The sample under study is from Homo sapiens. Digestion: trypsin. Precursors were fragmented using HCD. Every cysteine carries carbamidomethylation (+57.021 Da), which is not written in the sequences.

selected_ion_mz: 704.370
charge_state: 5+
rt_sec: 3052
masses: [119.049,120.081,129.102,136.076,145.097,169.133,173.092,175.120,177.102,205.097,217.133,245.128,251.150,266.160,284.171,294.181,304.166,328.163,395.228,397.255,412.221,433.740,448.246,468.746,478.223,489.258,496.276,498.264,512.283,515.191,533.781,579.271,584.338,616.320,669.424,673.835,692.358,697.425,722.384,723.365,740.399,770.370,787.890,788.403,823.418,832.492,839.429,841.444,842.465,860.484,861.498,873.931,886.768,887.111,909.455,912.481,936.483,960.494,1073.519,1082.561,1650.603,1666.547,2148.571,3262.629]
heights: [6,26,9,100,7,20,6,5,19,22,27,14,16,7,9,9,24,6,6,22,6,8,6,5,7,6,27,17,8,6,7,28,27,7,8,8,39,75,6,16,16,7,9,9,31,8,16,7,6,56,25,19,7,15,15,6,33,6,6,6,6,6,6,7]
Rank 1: KVDIAGIYPPVTTPFTATAEVDYGKLEEN(deam)LHK - fairly confident
Modifications: deamidation on N29
Calculated mass: 3516.8028 Da
Precursor neutral mass: 3516.814 Da
Identified fragments:
120.081 immonium F
129.102 y1-H2O
136.076 immonium Y
145.097 internal-TA-CO
173.092 internal-TA
217.133 internal-PF-CO
245.128 internal-PF
251.150 internal-LH
266.160 y2-H2O
284.171 y2
294.181 internal-PPV
395.228 internal-PPVT
397.255 y3
496.276 internal-PPVTT
512.283 y4
584.338 b6
616.320 y10 2+
673.835 y11 2+
697.425 b7
723.365 y12 2+
770.370 y6
787.890 y13 2+
823.418 y14 2+
832.492 a8
842.465 b8-H2O
860.484 b8
873.931 y15 2+
886.768 y24 3+
887.111 y24 3+ iso1
909.455 y16 2+
1073.519 y19-NH3 2+